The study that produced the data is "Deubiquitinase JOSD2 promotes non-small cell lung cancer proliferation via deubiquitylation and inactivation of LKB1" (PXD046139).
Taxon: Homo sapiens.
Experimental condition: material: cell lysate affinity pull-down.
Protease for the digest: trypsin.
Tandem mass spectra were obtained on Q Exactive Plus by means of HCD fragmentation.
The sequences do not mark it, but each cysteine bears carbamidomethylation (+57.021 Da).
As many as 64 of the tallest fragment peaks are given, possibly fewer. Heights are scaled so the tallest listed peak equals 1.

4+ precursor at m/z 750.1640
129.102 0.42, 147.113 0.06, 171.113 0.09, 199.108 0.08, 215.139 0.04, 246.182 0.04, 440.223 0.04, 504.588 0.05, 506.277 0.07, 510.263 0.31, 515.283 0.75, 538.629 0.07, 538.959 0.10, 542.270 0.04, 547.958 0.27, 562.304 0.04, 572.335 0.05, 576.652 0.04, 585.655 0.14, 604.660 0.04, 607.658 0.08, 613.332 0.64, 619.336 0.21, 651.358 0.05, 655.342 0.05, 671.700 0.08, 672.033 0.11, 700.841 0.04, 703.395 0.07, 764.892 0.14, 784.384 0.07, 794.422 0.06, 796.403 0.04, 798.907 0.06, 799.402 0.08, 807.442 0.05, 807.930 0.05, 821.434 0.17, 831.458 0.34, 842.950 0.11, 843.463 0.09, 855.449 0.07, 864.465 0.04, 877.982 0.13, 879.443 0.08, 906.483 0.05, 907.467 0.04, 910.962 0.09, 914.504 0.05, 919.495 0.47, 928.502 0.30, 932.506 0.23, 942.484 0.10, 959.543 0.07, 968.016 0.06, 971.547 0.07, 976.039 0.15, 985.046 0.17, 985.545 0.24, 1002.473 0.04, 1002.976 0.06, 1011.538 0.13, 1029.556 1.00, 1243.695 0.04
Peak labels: 147.113 is y1 | 246.182 is y2 | 703.395 is y6 | 932.506 is y9 | 1029.556 is y10 | 515.283 is y10 2+ | 1243.695 is y12 | 919.495 is y27 3+ | 572.335 is b6 | 831.458 is b9 | 959.543 is b10 | 764.892 is b15 2+ | 510.263 is b15 3+ | 821.434 is b16 2+ | 547.958 is b16 3+ | 877.982 is b17 2+ | 585.655 is b17 3+ | 928.502 is b18 2+ | 619.336 is b18 3+ | 985.046 is b19 2+ | 129.102 is y1-H2O | 914.504 is y9-H2O | 1011.538 is y10-H2O | 506.277 is y10-H2O 2+ | 976.039 is b19-H2O 2+ | 171.113 is internal PT-CO | 199.108 is internal PT | 215.139 is internal IT | 985.545 is b19 2+ isotope
Top candidate: KISGSVTSAKPGYHDIITIPTGATNIEVK (highly likely, 90%)
Modifications: none | Chemical formula: C133H221N35O43 | Monoisotopic mass: 2996.6183 Da | Error: +2.9 ppm | Explained intensity: 69% | Source protein: A disintegrin and metalloproteinase with thrombospondin motifs 1 (ADAMTS1, Q9UHI8) | Measured neutral mass: 2996.627 Da | Order taken from the database: K1-I2, S3-V6, T7-A9, P11-D15, T21-A23, T24-E27